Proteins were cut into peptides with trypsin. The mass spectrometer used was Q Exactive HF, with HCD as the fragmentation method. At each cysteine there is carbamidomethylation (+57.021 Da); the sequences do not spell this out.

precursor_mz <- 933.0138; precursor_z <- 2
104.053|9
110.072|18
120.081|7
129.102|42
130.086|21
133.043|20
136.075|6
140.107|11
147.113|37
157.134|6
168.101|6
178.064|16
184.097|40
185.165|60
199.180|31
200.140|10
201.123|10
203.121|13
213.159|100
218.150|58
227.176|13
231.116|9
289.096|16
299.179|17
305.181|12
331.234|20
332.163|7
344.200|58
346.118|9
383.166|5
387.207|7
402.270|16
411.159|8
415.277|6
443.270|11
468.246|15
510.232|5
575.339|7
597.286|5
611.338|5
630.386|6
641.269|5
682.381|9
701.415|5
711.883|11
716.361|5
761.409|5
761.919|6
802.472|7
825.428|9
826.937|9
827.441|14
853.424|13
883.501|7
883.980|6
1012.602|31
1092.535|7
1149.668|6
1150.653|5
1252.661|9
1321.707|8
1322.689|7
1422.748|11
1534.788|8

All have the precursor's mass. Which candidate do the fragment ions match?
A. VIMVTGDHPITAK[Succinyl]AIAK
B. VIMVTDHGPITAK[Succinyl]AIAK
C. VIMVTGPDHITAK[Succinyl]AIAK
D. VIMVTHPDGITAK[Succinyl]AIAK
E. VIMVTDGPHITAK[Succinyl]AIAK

The answer is A.

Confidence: 99%
Identified fragments: 104.053 (immonium M), 110.072 (immonium H), 129.102 (y1-H2O), 130.086 (y1-NH3), 147.113 (y1), 185.165 (a2), 200.140 (y2-H2O), 201.123 (y2-NH3), 203.121 (internal MV-CO), 213.159 (b2), 218.150 (y2), 231.116 (internal MV), 331.234 (y3), 332.163 (internal MVT), 344.200 (b3), 402.270 (y4), 411.159 (internal TGDH), 443.270 (b4), 575.339 (y10²⁺), 611.338 (internal PITAK[Succinyl]), 630.386 (y5), 701.415 (y6), 711.883 (y13²⁺), 716.361 (b7), 761.409 (y14²⁺), 802.472 (y7), 825.428 (a8), 826.937 (y15²⁺), 827.441 (y15²⁺ 13C), 853.424 (b8), 1012.602 (y9), 1149.668 (y10), 1321.707 (y12), 1422.748 (y13), 1534.788 (b14)